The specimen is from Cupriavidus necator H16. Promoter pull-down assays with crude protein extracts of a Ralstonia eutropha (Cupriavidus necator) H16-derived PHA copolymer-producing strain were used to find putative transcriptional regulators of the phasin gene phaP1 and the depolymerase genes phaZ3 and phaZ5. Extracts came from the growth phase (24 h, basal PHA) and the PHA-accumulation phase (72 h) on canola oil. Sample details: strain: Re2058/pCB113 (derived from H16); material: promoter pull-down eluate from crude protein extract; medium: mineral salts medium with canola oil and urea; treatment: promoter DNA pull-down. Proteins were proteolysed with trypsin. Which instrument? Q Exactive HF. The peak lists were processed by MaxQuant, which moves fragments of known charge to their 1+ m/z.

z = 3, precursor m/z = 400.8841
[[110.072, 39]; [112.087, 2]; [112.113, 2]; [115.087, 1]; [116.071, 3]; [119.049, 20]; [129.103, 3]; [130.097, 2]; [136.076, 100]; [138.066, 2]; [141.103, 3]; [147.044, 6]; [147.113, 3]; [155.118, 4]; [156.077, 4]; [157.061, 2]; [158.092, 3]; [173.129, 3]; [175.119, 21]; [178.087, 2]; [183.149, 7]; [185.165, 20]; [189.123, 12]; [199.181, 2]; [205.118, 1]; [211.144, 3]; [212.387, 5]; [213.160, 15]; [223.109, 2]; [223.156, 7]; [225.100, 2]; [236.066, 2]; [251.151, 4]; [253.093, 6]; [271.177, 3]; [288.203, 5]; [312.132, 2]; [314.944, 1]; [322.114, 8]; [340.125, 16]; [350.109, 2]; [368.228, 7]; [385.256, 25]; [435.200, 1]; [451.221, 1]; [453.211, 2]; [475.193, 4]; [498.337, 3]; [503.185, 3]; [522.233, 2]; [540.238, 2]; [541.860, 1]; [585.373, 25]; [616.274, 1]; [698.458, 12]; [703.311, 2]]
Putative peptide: YSDHISLPIR
ID confidence: almost certain, 99%
Mods: none
Bond coverage: 6 of 9
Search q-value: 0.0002
Species: Cupriavidus necator
Measured neutral mass: 1199.630 Da
Fragment assignments:
[[110.072, 39] = immonium H; [112.087, 2] = immonium R-NH3; [112.113, 2] = unknown; [115.087, 1] = unknown; [116.071, 3] = unknown; [119.049, 20] = unknown; [129.103, 3] = unknown; [130.097, 2] = unknown; [136.076, 100] = immonium Y; [138.066, 2] = unknown; [141.103, 3] = unknown; [147.044, 6] = unknown; [147.113, 3] = unknown; [155.118, 4] = unknown; [156.077, 4] = unknown; [157.061, 2] = unknown; [158.092, 3] = y1-NH3; [173.129, 3] = unknown; [175.119, 21] = y1; [178.087, 2] = unknown; [183.149, 7] = internal-LP-CO; [185.165, 20] = unknown; [189.123, 12] = unknown; [199.181, 2] = unknown; [205.118, 1] = unknown; [211.144, 3] = internal-LP; [212.387, 5] = unknown; [213.160, 15] = unknown; [223.109, 2] = a2; [223.156, 7] = internal-HI-CO; [225.100, 2] = internal-DH-CO; [236.066, 2] = unknown; [251.151, 4] = internal-HI; [253.093, 6] = internal-DH; [271.177, 3] = y2-NH3; [288.203, 5] = y2; [312.132, 2] = unknown; [314.944, 1] = unknown; [322.114, 8] = internal-SDH-H2O; [340.125, 16] = internal-SDH; [350.109, 2] = unknown; [368.228, 7] = y3-NH3; [385.256, 25] = y3; [435.200, 1] = unknown; [451.221, 1] = unknown; [453.211, 2] = internal-SDHI; [475.193, 4] = a4; [498.337, 3] = y4; [503.185, 3] = b4; [522.233, 2] = unknown; [540.238, 2] = unknown; [541.860, 1] = unknown; [585.373, 25] = y5; [616.274, 1] = b5; [698.458, 12] = y6; [703.311, 2] = b6]